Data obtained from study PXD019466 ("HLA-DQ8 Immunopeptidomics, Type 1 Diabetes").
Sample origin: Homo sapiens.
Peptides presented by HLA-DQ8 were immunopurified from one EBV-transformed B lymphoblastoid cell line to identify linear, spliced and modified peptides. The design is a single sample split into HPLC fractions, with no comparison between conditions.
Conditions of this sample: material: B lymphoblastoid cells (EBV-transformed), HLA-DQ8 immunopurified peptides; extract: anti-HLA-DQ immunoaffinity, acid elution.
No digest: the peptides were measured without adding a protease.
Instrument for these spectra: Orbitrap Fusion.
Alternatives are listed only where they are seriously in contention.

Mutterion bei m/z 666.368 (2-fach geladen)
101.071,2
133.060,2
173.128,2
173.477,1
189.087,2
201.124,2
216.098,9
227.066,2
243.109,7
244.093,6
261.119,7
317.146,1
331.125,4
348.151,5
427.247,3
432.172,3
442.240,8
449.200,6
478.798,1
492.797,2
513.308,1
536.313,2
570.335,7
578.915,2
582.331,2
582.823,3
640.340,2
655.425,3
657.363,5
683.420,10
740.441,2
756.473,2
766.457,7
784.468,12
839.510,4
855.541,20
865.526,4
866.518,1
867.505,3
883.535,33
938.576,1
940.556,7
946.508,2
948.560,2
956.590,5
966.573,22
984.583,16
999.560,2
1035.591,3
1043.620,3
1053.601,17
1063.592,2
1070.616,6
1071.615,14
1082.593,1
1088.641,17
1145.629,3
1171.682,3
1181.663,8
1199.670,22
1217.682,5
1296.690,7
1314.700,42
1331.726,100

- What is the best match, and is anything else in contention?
  GRLDKLTVTSQN
Match confidence: 99%

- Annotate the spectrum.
  * 101.071 = immonium Q
* 133.060 = y1
* 173.128 = int TV-CO
* 189.087 = int TS
* 201.124 = int TV
* 216.098 = int SQ
* 243.109 = y2-H2O
* 244.093 = y2-NH3
* 261.119 = y2
* 317.146 = int TSQ
* 331.125 = y3-NH3
* 348.151 = y3
* 432.172 = y4-NH3
* 442.240 = b4
* 449.200 = y4
* 492.797 = b9++
* 536.313 = b10++
* 570.335 = b5
* 655.425 = a6
* 657.363 = precursor-H2O++
* 683.420 = b6
* 756.473 = a7
* 766.457 = b7-H2O
* 784.468 = b7
* 855.541 = a8
* 865.526 = b8-H2O
* 883.535 = b8
* 956.590 = a9
* 966.573 = b9-H2O
* 984.583 = b9
* 1043.620 = a10
* 1053.601 = b10-H2O
* 1071.615 = b10
* 1171.682 = a11
* 1181.663 = b11-H2O
* 1199.670 = b11
* 1331.726 = precursor

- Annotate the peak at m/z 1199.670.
  Ion b11 is the peak at m/z 1199.670: the first 11 residues (GRLDKLTVTSQ), charge 1+.

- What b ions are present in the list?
  b4, b5, b6, b7, b8, b9, b10 and b11.

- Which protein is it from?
  HLA class II histocompatibility antigen gamma chain (CD74, P04233), residues 76 to 87.

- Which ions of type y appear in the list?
  y1, y2, y3 and y4.